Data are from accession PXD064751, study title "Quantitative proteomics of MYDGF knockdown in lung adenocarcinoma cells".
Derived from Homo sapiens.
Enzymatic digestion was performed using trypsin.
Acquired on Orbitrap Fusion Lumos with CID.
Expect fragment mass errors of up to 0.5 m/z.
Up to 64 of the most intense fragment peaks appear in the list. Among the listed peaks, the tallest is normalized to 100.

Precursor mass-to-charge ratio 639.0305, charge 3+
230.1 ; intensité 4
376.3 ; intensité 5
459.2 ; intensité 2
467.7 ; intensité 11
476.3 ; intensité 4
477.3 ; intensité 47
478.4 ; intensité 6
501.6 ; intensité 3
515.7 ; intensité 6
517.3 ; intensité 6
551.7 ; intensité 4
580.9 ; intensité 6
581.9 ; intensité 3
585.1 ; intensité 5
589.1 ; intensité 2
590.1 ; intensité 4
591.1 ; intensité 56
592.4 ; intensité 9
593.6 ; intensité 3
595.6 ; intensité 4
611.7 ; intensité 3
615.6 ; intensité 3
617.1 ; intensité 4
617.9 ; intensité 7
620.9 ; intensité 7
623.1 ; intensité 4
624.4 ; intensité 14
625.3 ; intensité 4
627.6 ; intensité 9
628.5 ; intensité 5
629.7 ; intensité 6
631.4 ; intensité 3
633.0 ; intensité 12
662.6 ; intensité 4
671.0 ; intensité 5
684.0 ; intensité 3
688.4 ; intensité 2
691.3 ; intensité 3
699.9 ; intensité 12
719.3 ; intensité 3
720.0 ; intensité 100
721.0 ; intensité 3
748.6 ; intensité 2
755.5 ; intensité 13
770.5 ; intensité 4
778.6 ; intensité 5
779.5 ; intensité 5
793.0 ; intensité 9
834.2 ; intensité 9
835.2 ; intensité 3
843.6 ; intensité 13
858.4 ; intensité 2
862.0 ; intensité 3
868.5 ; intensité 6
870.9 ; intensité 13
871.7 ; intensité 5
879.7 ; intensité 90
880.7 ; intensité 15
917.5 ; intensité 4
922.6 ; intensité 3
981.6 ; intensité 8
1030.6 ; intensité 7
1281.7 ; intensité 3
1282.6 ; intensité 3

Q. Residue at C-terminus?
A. Lysine (K).

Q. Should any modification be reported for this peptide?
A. Yes, this peptide has a TMT 6/10/11-plex tag on the N-terminus and a TMT 6/10/11-plex tag on K12.

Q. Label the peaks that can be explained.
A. 376.3 = y1; 477.3 = y2; 592.4 = y3; 755.5 = y4; 868.5 = y5; 981.6 = y6; 699.9 = y9++; 793.0 = y11++; 517.3 = b3; 631.4 = b4; 467.7 = b6++; 580.9 = b8++; 662.6 = b9++; 720.0 = b10++; 770.5 = b11++; 917.5 = b6-NH3; 1030.6 = b7-NH3; 633.0 = prec-H2O+++; 478.4 = y2 isotope

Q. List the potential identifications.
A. [TMT6plex]-TGENFRLIYDTK[TMT6plex]
Match confidence: 0.99
Not ruled out: none

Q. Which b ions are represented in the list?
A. b3, b4, b6, b8, b9, b10 and b11.

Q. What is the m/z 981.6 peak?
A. The signal at m/z 981.6 is annotated y6: the last 6 residues (LIYDTK), charge 1+.

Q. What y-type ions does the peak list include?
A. y1, y2, y3, y4, y5, y6, y9 and y11.